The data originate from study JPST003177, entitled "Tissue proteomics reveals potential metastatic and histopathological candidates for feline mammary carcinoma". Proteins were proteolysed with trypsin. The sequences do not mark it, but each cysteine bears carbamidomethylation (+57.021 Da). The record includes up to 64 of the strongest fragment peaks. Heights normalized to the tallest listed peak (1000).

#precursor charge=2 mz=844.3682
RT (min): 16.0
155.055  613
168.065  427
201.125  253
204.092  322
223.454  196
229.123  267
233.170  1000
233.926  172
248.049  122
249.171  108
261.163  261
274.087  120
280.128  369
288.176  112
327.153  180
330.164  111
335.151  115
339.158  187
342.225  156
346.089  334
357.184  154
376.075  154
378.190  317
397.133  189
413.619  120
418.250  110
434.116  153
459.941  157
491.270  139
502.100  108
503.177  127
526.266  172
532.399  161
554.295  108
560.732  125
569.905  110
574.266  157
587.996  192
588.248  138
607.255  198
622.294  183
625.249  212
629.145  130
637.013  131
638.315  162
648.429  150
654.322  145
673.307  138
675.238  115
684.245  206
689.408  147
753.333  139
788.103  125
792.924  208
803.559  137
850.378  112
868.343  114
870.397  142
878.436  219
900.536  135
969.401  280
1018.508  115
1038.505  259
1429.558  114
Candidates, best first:
1) FLDDDLTDDM[+15.9949]ICAK (prob. 0.90)
Chemical formula: C70H110N16O28S2 | Calculated mass: 1686.7117 Da | Precursor error: +6.0 ppm | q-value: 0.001 | Measured neutral mass: 1686.722 Da
Fragment ions: a2 (233.17), y3 (378.19), y8 (969.40), b2 (261.16), y2-NH3 (201.13), y5 (638.32), y4 (491.27), y6 (753.33), y7 (868.34)